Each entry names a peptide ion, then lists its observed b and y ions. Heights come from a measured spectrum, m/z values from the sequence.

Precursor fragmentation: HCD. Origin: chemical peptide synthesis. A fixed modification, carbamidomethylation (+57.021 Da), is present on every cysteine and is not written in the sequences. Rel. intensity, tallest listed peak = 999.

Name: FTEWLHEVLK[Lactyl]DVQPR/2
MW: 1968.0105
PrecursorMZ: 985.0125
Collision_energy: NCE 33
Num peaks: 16
175.1190 549 y_1
249.1234 187 b_2
272.1717 252 y_2
378.1660 244 b_3
499.2987 637 y_4
564.2453 160 b_4
614.3256 141 y_5
646.8515 282 y_10++
814.4418 190 y_6
927.5258 471 y_7
943.4308 122 b_7
1026.5942 653 y_8
1042.4993 82 b_8
1155.6368 870 y_9
1292.6957 999 y_10
1405.7798 287 y_11

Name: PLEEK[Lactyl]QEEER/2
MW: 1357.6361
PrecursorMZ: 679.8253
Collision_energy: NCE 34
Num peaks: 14
175.1190 533 y_1
211.1441 392 b_2
304.1616 248 y_2
340.1867 207 b_3
433.2041 74 y_3
469.2293 43 b_4
562.2467 124 y_4
631.2990 49 y_9++
690.3053 216 y_5
797.4039 92 b_6
890.4214 274 y_6
1019.4640 524 y_7
1148.5066 999 y_8
1261.5907 430 y_9

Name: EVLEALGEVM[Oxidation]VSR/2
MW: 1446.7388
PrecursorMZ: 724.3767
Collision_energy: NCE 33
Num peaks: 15
175.1190 217 y_1
229.1183 500 b_2
262.1510 86 y_2
342.2024 147 b_3
361.2194 58 y_3
453.7393 15 y_8++
471.2449 78 b_4
508.2548 78 y_4
542.2820 114 b_5
607.3232 177 y_5
736.3658 130 y_6
793.3873 999 y_7
906.4713 473 y_8
977.5084 434 y_9
1106.5510 281 y_10